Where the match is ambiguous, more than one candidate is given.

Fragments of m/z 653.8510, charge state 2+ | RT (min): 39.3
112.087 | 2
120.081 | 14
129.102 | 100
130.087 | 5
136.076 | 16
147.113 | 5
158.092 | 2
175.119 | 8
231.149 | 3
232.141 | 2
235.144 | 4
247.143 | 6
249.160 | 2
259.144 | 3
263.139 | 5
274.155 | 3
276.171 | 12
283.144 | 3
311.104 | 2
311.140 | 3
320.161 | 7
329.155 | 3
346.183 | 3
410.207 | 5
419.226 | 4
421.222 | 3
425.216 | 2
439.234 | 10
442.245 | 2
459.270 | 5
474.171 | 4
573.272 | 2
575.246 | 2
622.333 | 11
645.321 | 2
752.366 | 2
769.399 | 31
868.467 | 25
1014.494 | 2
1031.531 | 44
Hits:
  FKYVFYLNGR, high, 99%
Modified residues: none
Precursor mass error: +0.3 ppm
Share of listed intensity explained: 61%
Backbone bonds with an ion: 8 of 9
Residues the ladder does not order: F1-K2
Annotated peaks:
112.087,immonium R-NH3
120.081,immonium F
136.076,immonium Y
158.092,y1-NH3
175.119,y1
232.141,y2
235.144,int YV-CO
247.143,int VF
259.144,b2-NH3
263.139,int YV
276.171,b2
283.144,int FY-CO
311.140,int FY
329.155,y3-NH3
346.183,y3
410.207,int YVF
421.222,b3-H2O
439.234,b3
442.245,y4-NH3
459.270,y4
573.272,int YVFY
622.333,y5
752.366,y6-NH3
769.399,y6
868.467,y7
1031.531,y8

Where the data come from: The sample: run type: standard. Fragmentation used: HCD. No biological sample was used; the peptides were synthesised.